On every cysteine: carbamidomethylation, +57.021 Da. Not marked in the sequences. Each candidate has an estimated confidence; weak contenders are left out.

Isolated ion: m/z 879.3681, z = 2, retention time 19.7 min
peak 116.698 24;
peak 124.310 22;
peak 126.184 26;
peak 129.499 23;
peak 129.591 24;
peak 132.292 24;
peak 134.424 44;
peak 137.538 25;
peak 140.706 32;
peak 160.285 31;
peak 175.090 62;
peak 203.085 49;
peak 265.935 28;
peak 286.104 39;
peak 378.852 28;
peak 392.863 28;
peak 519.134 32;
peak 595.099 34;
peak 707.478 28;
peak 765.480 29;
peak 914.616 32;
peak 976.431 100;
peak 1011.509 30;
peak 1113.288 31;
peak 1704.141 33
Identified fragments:
976.431 y9
203.085 b2
175.090 a2
Candidates, best first:
  MASTDEFGSEENQNAK | 0.60

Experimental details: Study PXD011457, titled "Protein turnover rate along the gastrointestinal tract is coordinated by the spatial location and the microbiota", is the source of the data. Sample organism: Mus musculus. Experimental condition: fraction: SAX fraction pH 3. Protease used: trypsin. Fragmentation mode: HCD.